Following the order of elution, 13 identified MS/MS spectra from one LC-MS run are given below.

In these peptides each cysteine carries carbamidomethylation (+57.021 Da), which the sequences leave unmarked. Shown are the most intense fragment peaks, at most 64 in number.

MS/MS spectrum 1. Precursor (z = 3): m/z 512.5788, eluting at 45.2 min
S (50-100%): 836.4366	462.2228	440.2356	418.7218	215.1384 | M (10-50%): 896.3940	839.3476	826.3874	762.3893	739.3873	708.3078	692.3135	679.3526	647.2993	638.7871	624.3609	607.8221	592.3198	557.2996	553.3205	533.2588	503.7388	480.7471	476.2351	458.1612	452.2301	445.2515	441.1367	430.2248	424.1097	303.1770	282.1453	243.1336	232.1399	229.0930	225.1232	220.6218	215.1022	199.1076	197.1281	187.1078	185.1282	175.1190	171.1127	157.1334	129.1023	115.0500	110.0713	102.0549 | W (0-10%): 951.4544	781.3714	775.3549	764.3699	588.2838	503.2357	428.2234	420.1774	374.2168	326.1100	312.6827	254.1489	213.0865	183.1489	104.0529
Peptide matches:
#1 ELGGNNDPDAIHAGR | 0.99
Modifications: none
Chemical formula: C62H98N22O24
Calculated mass: 1534.7124 Da
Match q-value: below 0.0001
Observed mass: 1534.715 Da
Stretches of unproven order: E1-L2, G3-N5
Peak identities: 175.1190: y1; 232.1399: y2; 303.1770: y3; 440.2356: y4; 220.6218: y4^2; 553.3205: y5; 624.3609: y6; 312.6827: y6^2; 739.3873: y7; 836.4366: y8; 418.7218: y8^2; 951.4544: y9; 476.2351: y9^2; 533.2588: y10^2; 647.2993: y13^2; 243.1336: b2; 638.7871: y13-NH3^2; 225.1232: b2-H2O; 282.1453: b3-H2O; 102.0549: a1; 215.1384: a2; 115.0500: internal GG; 157.1334: internal AI-CO; 171.1127: internal LG; 185.1282: internal AI; 213.0865: internal DP; 229.0930: internal NN; 110.0713: imm. H
Looks chimeric with: TPM[+15.9949]SFAGAAR (2+), giving 199.1076: b2; 374.2168: y4; 445.2515: y5; 592.3198: y6; 679.3526: y7; 826.3874: y8

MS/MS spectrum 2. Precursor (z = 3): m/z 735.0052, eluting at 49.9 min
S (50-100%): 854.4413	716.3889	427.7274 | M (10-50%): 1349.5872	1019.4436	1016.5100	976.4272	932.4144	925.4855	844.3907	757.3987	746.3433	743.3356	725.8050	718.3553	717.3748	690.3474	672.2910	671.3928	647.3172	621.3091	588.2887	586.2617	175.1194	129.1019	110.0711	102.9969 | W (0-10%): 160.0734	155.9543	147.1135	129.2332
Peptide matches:
#1 RDDDAVATDM[+15.9949]TAAPPAASQQR | 0.90
Modifications: oxidation on M10
Chemical formula: C87H143N29O36S
Calculated mass: 2201.9971 Da
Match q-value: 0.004
Observed mass: 2201.994 Da
Stretches of unproven order: R1-V6, D9-A12, P15-Q20
Peak identities: 175.1194: y1; 757.3987: y7; 854.4413: y8; 427.7274: y8^2; 925.4855: y9; 672.2910: b6; 743.3356: b7; 844.3907: b8; 1349.5872: b13

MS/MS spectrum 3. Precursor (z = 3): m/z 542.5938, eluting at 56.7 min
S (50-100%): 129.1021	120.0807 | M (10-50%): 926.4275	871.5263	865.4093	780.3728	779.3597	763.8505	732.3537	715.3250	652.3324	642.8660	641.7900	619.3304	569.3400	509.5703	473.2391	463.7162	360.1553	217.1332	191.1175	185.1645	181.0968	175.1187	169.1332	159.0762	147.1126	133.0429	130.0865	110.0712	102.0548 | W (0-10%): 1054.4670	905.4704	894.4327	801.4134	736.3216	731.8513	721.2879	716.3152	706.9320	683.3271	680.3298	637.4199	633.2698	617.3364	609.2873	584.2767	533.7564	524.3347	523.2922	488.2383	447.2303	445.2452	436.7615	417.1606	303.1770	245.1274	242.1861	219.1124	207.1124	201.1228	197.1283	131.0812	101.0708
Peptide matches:
#1 VPFDICNQEM[+15.9949]TKK | 0.99
Modifications: oxidation on M10
Chemical formula: C69H112N18O23S2
Calculated mass: 1624.7589 Da
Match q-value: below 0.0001
Observed mass: 1624.760 Da
Stretches of unproven order: N7-Q8, M10-K12
Peak identities: 147.1126: y1; 523.2922: y4; 652.3324: y5; 894.4327: y7; 1054.4670: y8; 584.2767: y9^2; 641.7900: y10^2; 715.3250: y11^2; 763.8505: y12^2; 509.5703: y12^3; 197.1283: b2; 129.1021: y1-H2O; 130.0865: y1-NH3; 683.3271: y11-CH4SO^2; 731.8513: y12-CH4SO^2; 169.1332: a2; 360.1553: internal PFD; 473.2391: internal PFDI; 633.2698: internal PFDIC; 101.0708: imm. Q; 102.0548: imm. E; 120.0807: imm. F; 133.0429: imm. C(cam); 732.3537: y12-CH4SO^2 M+1

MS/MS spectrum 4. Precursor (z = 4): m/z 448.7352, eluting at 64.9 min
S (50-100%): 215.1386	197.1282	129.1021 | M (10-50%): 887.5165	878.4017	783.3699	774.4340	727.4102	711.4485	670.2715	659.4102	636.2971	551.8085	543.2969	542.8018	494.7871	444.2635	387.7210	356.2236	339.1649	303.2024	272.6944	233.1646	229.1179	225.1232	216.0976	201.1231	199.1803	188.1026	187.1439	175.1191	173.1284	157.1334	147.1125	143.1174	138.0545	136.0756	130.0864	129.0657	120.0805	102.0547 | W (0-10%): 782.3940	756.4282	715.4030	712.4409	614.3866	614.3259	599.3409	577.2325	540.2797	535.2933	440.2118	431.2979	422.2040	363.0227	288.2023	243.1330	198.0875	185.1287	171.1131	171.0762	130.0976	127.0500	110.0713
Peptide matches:
#1 AM[+15.9949]DKDLYDLPPKELK | 0.90
Modifications: oxidation on M2
Chemical formula: C80H130N18O26S
Calculated mass: 1790.9124 Da
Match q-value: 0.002
Observed mass: 1790.912 Da
Stretches of unproven order: A1-D5, Y7-L9, P11-L14
Peak identities: 147.1125: y1; 614.3866: y5; 711.4485: y6; 356.2236: y6^2; 551.8085: y9^2; 577.2325: b5; 129.1021: y1-H2O; 130.0864: y1-NH3; 542.8018: y9-H2O^2; 543.2969: y9-NH3^2; 599.3409: y10-H2O^2; 102.0547: imm. E; 136.0756: imm. Y
Looks chimeric with: EINTLDDLKGVK (3+), giving 243.1330: b2; 303.2024: y3; 431.2979: y4; 659.4102: y6; 774.4340: y7; 887.5165: y8

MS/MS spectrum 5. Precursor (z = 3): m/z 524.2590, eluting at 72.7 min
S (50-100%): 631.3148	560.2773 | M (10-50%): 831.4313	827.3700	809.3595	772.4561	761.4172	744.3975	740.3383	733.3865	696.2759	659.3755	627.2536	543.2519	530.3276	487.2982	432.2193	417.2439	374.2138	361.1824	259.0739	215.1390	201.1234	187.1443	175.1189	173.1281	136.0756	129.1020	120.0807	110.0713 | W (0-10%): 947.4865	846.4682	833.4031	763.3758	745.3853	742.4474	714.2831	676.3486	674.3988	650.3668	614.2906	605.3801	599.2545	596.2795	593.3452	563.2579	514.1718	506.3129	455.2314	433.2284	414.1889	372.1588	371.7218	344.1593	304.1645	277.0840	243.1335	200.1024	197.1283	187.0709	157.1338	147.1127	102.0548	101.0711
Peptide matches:
#1 GHM[+15.9949]DGLLSIAQAGER | 0.99
Modifications: oxidation on M3
Chemical formula: C64H107N21O23S
Calculated mass: 1569.7569 Da
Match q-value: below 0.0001
Observed mass: 1569.755 Da
Stretches of unproven order: G1-G5
Peak identities: 175.1189: y1; 304.1645: y2; 361.1824: y3; 432.2193: y4; 560.2773: y5; 631.3148: y6; 744.3975: y7; 831.4313: y8; 514.1718: b5; 627.2536: b6; 740.3383: b7; 827.3700: b8; 414.1889: b8^2; 344.1593: y3-NH3; 543.2519: y5-NH3; 614.2906: y6-NH3; 563.2579: b6-CH4SO; 763.3758: b8-CH4SO; 809.3595: b8-H2O; 947.4865: b10-CH4SO; 173.1281: internal LS-CO; 187.0709: internal GE; 200.1024: internal AQ; 201.1234: internal LS; 101.0711: imm. Q; 102.0548: imm. E; 110.0713: imm. H

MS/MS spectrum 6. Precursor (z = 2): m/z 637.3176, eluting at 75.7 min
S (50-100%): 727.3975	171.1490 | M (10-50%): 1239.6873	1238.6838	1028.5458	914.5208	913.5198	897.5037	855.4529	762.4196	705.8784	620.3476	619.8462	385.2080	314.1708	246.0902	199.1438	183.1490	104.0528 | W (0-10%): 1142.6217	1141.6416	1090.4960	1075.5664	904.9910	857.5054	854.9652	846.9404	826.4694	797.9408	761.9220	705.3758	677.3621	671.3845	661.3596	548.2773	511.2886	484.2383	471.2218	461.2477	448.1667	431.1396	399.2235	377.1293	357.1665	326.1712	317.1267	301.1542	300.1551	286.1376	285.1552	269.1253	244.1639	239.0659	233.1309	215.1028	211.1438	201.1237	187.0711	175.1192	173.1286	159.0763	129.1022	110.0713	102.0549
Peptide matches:
#1 MNMAVPLGSEPK | 0.90
Modifications: none
Chemical formula: C54H92N14O17S2
Calculated mass: 1272.6206 Da
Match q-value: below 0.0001
Observed mass: 1272.621 Da
Stretches of unproven order: M1-N2, P6-E10, P11-K12
Peak identities: 244.1639: y2; 727.3975: y7; 826.4694: y8; 897.5037: y9; 1028.5458: y10; 246.0902: b2; 377.1293: b3; 448.1667: b4; 129.1022: y1-H2O; 431.1396: b4-NH3; 317.1267: internal NMA; 484.2383: internal PLGSE; 102.0549: imm. E; 104.0528: imm. M
Looks chimeric with: VVDALGNPIDGKGPINATR (3+), giving 175.1192: y1; 199.1438: b2; 314.1708: b3; 385.2080: b4; 461.2477: y4; 671.3845: y6; 913.5198: y9; 1238.6838: y12

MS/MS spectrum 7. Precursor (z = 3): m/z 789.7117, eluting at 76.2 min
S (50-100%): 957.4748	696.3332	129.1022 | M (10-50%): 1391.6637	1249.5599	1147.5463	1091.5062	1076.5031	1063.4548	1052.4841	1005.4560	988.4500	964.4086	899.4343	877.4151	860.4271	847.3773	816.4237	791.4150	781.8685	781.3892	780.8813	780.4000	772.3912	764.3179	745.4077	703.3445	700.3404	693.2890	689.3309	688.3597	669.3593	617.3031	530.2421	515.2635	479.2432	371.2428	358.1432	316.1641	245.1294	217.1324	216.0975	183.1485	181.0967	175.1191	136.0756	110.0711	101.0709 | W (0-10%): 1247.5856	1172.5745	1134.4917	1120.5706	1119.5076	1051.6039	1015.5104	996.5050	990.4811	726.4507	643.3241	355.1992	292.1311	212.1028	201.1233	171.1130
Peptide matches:
#1 QYYQHNFLTSQPDLNFHSK | 0.90
Modifications: none
Chemical formula: C108H151N29O32
Calculated mass: 2366.1080 Da
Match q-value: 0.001
Observed mass: 2366.113 Da
Stretches of unproven order: Q1-Y2, Y3-T9, S10-Q11, L14-K19
Peak identities: 745.4077: y6; 860.4271: y7; 957.4748: y8; 479.2432: y8^2; 1172.5745: y10; 292.1311: b2; 129.1022: y1-H2O; 964.4086: b7-NH3; 1076.5031: b8-H2O; 101.0709: a1; 110.0711: imm. H; 136.0756: imm. Y
Looks chimeric with: STPFAAQIAAEDCAK (2+), giving 693.2890: y6; 703.3445: b7; 816.4237: b8; 877.4151: y8; 1147.5463: y11; 1391.6637: y13

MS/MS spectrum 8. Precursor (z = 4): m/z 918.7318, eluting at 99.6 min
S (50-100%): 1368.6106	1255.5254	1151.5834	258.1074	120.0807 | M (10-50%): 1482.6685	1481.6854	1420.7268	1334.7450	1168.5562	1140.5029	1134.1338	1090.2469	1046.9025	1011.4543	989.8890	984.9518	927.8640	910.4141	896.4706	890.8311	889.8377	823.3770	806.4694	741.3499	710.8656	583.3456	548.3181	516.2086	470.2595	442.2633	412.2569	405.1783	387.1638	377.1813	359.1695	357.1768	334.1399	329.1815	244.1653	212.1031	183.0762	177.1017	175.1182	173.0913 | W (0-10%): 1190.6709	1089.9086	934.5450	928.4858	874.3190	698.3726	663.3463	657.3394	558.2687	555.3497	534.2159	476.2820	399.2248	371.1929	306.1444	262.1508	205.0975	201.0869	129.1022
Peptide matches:
#1 EAGFEGDDAISSLLGNLDGAKPARPATPAAAPAKPAPK | 0.90
Modifications: none
Chemical formula: C161H259N45O53
Calculated mass: 3670.8955 Da
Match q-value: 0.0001
Observed mass: 3670.898 Da
Stretches of unproven order: E1-A2, G6-I10, S11-L14, G15-D18, G19-K21, P22-P25, A26-K34, P35-A36, P37-K38
Peak identities: 244.1653: y2; 412.2569: y4; 1190.6709: y13; 806.4694: y17^2; 934.5450: y20^2; 1134.1338: y24^2; 889.8377: y28^3; 1046.9025: y33^3; 1089.9086: y34^3; 201.0869: b2; 258.1074: b3; 405.1783: b4; 534.2159: b5; 129.1022: y1-H2O; 183.0762: b2-H2O; 387.1638: b4-H2O; 516.2086: b5-H2O; 874.3190: b9-H2O; 173.0913: a2; 377.1813: a4; 334.1399: internal GFE; 120.0807: imm. F; 1090.2469: y34^3 M+1
Looks chimeric with: ADAVLLDETSCDPLYR (2+), giving 175.1182: y1; 357.1768: b4; 470.2595: b5; 548.3181: y4; 583.3456: b6; 663.3463: y5; 698.3726: b7; 823.3770: y6; 910.4141: y7; 1011.4543: y8; 1140.5029: y9; 1255.5254: y10; 1368.6106: y11; 1481.6854: y12

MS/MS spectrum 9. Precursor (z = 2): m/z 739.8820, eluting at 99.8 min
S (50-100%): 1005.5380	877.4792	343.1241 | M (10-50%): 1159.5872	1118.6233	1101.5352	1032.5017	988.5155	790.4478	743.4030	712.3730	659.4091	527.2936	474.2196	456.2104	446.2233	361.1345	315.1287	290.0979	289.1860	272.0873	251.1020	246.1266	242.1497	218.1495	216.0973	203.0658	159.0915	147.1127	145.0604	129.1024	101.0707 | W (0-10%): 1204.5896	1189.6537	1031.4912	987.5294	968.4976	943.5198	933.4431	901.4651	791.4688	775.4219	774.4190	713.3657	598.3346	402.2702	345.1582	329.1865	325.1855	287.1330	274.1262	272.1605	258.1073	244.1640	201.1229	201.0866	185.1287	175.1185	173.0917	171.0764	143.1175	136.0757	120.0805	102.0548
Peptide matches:
#1 SDSALQSMGSLLAAK | 0.99
Modifications: none
Chemical formula: C61H107N17O23S
Calculated mass: 1477.7446 Da
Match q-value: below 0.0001
Observed mass: 1477.749 Da
Stretches of unproven order: S1-D2, G9-L11
Peak identities: 147.1127: y1; 218.1495: y2; 289.1860: y3; 402.2702: y4; 659.4091: y7; 790.4478: y8; 877.4792: y9; 1005.5380: y10; 1118.6233: y11; 1189.6537: y12; 203.0658: b2; 290.0979: b3; 361.1345: b4; 474.2196: b5; 129.1024: y1-H2O; 201.1229: y2-NH3; 272.1605: y3-NH3; 987.5294: y10-H2O; 988.5155: y10-NH3; 272.0873: b3-H2O; 343.1241: b4-H2O; 456.2104: b5-H2O; 446.2233: a5; 185.1287: internal AL; 242.1497: internal LQ; 101.0707: imm. Q
Looks chimeric with: SGAAESLQAELSESLPDIDRK (3+), giving 145.0604: b2; 216.0973: b3; 287.1330: b4; 743.4030: y6; 943.5198: y8; 1159.5872: y10

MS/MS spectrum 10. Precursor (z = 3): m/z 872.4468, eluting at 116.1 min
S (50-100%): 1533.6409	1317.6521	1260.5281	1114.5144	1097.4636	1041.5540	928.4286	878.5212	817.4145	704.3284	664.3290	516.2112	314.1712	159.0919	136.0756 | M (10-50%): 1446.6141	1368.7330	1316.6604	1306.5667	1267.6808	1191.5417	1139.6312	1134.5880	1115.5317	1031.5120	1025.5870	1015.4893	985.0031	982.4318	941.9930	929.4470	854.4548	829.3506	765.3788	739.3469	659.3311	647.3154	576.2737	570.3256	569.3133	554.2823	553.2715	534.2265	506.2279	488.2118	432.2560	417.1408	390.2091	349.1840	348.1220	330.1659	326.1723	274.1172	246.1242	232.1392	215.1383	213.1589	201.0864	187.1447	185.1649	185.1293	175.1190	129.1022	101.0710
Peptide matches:
#1 AEM[+15.9949]SVISGDDLLTQNFPLVHTVGR | 0.99
Modifications: oxidation on M3
Chemical formula: C113H183N31O38S
Calculated mass: 2614.3061 Da
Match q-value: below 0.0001
Observed mass: 2614.319 Da
Stretches of unproven order: A1-E2, S4-V5, S7-L12, P17-V19, T21-V22
Peak identities: 175.1190: y1; 232.1392: y2; 432.2560: y4; 569.3133: y5; 878.5212: y8; 1025.5870: y9; 1139.6312: y10; 570.3256: y10^2; 1267.6808: y11; 1368.7330: y12; 985.0031: y18^2; 1041.5540: y19^2; 1134.5880: y21^2; 201.0864: b2; 348.1220: b3; 534.2265: b5; 647.3154: b6; 417.1408: b4-H2O; 516.2112: b5-H2O; 506.2279: a5; 101.0710: imm. Q
Looks chimeric with: VLSWYDNEWGFSSR (2+), giving 213.1589: b2; 349.1840: y3; 553.2715: y5; 739.3469: y6; 982.4318: y8; 1097.4636: y9; 1260.5281: y10; 1446.6141: y11; 1533.6409: y12

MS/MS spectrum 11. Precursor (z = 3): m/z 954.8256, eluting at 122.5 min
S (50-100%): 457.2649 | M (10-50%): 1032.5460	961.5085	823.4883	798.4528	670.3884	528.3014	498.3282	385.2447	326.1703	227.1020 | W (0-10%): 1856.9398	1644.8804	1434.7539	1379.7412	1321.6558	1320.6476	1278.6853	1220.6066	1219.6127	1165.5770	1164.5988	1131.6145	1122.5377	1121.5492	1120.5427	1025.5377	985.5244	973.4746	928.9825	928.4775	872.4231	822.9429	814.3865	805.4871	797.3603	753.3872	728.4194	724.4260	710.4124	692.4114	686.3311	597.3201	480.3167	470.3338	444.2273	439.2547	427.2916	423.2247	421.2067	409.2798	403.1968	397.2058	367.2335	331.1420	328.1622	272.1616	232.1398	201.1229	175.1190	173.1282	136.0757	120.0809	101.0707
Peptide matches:
#1 MAQLNQQPLGTGPFTFVAYQPDAVIR | 0.90
Modifications: none
Chemical formula: C130H200N34O37S
Calculated mass: 2861.4534 Da
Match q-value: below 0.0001
Observed mass: 2861.455 Da
Stretches of unproven order: M1-Q3, N5-Q6, P8-F14, P21-I25
Peak identities: 175.1190: y1; 670.3884: y6; 798.4528: y7; 961.5085: y8; 1032.5460: y9; 1131.6145: y10; 1278.6853: y11; 1379.7412: y12; 331.1420: b3; 444.2273: b4; 686.3311: b6; 814.3865: b7; 797.3603: b7-NH3; 1165.5770: b11-NH3; 272.1616: internal LGT; 403.1968: internal TGPF; 101.0707: imm. Q; 120.0809: imm. F; 136.0757: imm. Y

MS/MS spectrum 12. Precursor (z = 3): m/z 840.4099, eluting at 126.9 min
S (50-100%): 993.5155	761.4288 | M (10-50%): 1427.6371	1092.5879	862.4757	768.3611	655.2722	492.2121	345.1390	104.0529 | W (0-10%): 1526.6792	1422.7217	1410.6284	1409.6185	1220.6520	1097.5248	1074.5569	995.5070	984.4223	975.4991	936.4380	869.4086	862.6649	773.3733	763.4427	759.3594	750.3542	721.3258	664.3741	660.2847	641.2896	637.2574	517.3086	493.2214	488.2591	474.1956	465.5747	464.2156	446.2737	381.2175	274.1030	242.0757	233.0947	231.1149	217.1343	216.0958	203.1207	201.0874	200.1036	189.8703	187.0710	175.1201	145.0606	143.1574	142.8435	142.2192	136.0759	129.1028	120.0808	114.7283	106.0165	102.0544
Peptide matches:
#1 SGEAFYLTDLDSGAVMTPFAALSR | 0.99
Modifications: none
Chemical formula: C112H171N27O37S
Calculated mass: 2518.2050 Da
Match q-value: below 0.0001
Observed mass: 2518.208 Da
Stretches of unproven order: S1-G2, D11-S12, G13-A14, A21-S23
Peak identities: 175.1201: y1; 446.2737: y4; 517.3086: y5; 664.3741: y6; 761.4288: y7; 381.2175: y7^2; 862.4757: y8; 993.5155: y9; 1092.5879: y10; 1220.6520: y12; 1422.7217: y14; 145.0606: b2; 274.1030: b3; 345.1390: b4; 492.2121: b5; 655.2722: b6; 768.3611: b7; 869.4086: b8; 984.4223: b9; 1097.5248: b10; 1427.6371: b14; 1526.6792: b15; 975.4991: y9-H2O; 488.2591: y9-H2O^2; 1074.5569: y10-H2O; 474.1956: b5-H2O; 637.2574: b6-H2O; 750.3542: b7-H2O; 1409.6185: b14-H2O; 464.2156: a5; 187.0710: internal GE; 201.0874: internal EA; 203.1207: internal VM-CO; 216.0958: internal SGA; 231.1149: internal VM; 233.0947: internal MT; 102.0544: imm. E; 104.0529: imm. M; 120.0808: imm. F; 136.0759: imm. Y; 1410.6284: b14-H2O M+1

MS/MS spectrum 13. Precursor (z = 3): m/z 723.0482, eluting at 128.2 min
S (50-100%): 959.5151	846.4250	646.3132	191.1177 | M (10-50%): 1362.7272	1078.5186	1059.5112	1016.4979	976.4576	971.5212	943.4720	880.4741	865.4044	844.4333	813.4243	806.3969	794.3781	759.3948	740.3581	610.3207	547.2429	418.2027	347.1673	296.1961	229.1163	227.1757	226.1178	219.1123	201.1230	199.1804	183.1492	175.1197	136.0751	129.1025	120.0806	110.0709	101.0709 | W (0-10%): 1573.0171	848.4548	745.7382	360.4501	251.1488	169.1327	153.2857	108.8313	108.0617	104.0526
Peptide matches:
#1 AFSSGTAAITSTILSLVEAGDR | 0.90
Modifications: none
Chemical formula: C93H155N25O34
Calculated mass: 2166.1168 Da
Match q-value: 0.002
Observed mass: 2166.123 Da
Stretches of unproven order: A1-F2, S3-I9, T10-I13, G20-D21
Peak identities: 175.1197: y1; 347.1673: y3; 418.2027: y4; 547.2429: y5; 646.3132: y6; 759.3948: y7; 846.4250: y8; 959.5151: y9; 219.1123: b2; 806.3969: b9; 976.4576: b11-H2O; 191.1177: a2; 199.1804: internal IL-CO; 201.1230: internal LS; 227.1757: internal IL; 229.1163: internal VE; 120.0806: imm. F

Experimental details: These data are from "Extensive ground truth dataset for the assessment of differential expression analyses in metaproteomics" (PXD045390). Protease: trypsin. Instrument and fragmentation method: Orbitrap Exploris 480, HCD.